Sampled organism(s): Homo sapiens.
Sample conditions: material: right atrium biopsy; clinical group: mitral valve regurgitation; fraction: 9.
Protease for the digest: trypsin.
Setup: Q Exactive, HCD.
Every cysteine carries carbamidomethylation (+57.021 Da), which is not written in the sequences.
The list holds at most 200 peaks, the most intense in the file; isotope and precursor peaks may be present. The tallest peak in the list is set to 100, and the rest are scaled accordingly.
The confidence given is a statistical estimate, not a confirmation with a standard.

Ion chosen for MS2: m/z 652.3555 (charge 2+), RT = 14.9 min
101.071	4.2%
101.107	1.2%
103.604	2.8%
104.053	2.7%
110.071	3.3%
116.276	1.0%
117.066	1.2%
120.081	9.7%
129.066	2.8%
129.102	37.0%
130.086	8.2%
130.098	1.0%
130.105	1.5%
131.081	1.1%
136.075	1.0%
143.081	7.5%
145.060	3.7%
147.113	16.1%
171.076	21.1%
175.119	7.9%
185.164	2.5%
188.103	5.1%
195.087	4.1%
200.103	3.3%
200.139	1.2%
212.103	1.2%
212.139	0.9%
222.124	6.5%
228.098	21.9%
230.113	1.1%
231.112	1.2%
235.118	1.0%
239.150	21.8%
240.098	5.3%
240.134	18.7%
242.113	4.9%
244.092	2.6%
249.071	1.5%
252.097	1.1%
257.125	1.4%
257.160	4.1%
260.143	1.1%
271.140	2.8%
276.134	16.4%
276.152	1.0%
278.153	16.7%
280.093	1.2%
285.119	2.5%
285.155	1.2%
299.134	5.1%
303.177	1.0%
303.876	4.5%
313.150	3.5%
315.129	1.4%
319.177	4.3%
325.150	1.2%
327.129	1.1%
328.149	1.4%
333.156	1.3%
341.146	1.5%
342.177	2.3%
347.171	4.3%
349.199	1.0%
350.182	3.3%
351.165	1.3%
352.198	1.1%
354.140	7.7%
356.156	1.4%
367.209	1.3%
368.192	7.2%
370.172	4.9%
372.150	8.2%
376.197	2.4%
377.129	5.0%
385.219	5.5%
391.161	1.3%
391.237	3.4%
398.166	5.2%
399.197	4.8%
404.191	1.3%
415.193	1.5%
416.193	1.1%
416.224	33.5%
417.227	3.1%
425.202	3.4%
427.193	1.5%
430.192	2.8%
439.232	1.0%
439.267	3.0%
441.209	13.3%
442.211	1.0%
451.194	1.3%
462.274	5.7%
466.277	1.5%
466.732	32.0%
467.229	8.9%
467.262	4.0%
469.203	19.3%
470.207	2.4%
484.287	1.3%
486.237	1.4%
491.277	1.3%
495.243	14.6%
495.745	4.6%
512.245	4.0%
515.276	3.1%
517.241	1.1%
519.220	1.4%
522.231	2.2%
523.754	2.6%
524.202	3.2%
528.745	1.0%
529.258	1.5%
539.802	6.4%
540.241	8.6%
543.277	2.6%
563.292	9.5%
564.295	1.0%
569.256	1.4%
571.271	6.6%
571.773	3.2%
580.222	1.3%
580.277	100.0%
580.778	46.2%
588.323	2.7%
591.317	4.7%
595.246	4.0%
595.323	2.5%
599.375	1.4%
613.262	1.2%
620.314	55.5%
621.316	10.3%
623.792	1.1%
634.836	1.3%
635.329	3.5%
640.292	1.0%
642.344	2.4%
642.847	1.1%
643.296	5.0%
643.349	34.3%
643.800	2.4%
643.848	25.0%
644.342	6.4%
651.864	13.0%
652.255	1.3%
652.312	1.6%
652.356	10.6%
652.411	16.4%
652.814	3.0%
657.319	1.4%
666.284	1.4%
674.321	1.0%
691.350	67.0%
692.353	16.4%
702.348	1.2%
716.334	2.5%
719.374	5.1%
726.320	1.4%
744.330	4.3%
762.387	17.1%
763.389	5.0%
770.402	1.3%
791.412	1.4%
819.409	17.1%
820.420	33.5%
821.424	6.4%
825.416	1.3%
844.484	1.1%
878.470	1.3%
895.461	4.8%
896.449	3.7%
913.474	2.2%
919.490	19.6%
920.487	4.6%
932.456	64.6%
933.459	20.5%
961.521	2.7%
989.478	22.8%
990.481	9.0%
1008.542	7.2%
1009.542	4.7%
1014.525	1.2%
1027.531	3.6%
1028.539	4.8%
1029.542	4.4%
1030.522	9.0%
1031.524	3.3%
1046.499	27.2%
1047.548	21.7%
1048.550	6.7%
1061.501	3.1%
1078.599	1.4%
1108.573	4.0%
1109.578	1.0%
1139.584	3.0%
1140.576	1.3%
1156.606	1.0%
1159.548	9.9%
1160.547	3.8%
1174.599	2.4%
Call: QKQVTQEAIMK
Estimated probability: 99%
Elemental formula: C55H98N16O18S | Matched intensity: 27% | Order not fixed by the main ion series: none
Annotated peaks: 101.071 a1, 101.107 imm K, 104.053 imm M, 129.102 y1-H2O, 130.086 y1-NH3, 130.105 y1-H2O isotope, 147.113 y1, 239.150 b2-H2O, 240.134 b2-NH3, 257.160 b2, 260.143 y2-H2O, 278.153 y2, 367.209 b3-H2O, 368.192 b3-NH3, 385.219 b3, 391.237 y3, 430.192 int(TQEA), 462.274 y4, 466.277 b4-H2O, 467.262 b4-NH3, 484.287 b4, 515.276 y9-H2O++, 588.323 y10++, 591.317 y5, 643.349 precursor-H2O++, 643.848 precursor-H2O++ isotope, 652.356 precursor++, 702.348 y6-NH3, 719.374 y6, 820.420 y7, 821.424 y7 isotope, 825.416 b7-NH3, 895.461 b8-H2O, 896.449 b8-NH3, 913.474 b8, 919.490 y8, 920.487 y8 isotope, 1008.542 b9-H2O, 1009.542 b9-H2O isotope, 1030.522 y9-NH3, 1031.524 y9-NH3 isotope, 1047.548 y9, 1048.550 y9 isotope, 1139.584 b10-H2O